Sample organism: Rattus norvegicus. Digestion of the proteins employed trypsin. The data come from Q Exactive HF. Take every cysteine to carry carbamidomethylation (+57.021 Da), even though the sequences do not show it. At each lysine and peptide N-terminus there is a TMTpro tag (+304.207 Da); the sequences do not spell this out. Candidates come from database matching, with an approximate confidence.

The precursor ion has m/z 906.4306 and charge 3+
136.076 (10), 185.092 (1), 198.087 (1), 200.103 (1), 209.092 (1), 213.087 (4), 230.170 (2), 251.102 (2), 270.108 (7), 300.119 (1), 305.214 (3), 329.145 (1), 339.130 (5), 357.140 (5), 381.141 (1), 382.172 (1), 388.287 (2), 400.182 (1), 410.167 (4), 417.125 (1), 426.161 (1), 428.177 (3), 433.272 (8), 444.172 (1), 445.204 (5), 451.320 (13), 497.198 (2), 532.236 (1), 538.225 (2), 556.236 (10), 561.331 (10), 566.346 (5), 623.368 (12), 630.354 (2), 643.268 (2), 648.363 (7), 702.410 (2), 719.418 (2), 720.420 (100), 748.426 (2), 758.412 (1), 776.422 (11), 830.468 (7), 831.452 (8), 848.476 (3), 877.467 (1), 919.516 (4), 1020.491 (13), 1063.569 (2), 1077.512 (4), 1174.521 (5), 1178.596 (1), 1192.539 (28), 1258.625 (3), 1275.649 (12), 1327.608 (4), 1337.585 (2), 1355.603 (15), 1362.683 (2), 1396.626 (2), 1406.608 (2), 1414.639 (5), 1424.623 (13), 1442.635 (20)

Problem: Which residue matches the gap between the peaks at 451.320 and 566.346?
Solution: The spacing comes out at 115.026. That corresponds to aspartate (D), residue mass 115.027.

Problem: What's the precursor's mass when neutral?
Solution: Applying (m/z − 1.00728) × 3 yields 2716.270 Da.

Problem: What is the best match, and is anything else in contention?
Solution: QQSQEDGDYSPN[+0.9840]GSAQPGDK, near certain

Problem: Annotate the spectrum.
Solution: 720.420 y4, 1192.539 b8, 1442.635 b10, 1355.603 b9, 1424.623 b10-H2O, 1020.491 b6, 451.320 y1, 623.368 y3, 1275.649 y10, 776.422 b4, 556.236 int(PN[+0.9840]GSAQ), 561.331 b2, 136.076 immonium Y, 433.272 b1, 831.452 y5-NH3, 648.363 b3, 270.108 int(PN[+0.9840]G), 830.468 y5-H2O, 1174.521 b8-H2O, 566.346 y2, 357.140 int(SPN[+0.9840]G), 1414.639 a10, 213.087 int(PN[+0.9840]), 919.516 y6, 1327.608 a9, 1077.512 b7, 848.476 y5, 428.177 int(PN[+0.9840]GSA), 1258.625 y10-NH3, 305.214 tag ion, 1063.569 y8, 702.410 y4-H2O, 1362.683 y11, 748.426 a4, 1337.585 b9-H2O, 251.102 int(YS), 630.354 b3-H2O, 185.092 int(SP), 300.119 int(SPN[+0.9840]), 758.412 b4-H2O, 1178.596 y9, 200.103 int(AQ), 417.125 int(EDGD)

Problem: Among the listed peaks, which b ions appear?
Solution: b1, b2, b3, b4, b6, b7, b8, b9 and b10.

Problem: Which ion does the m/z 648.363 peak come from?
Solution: The ion observed at m/z 648.363 is b3. It represents the first 3 residues (QQS), charge 1+.

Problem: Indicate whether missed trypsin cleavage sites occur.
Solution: There are none.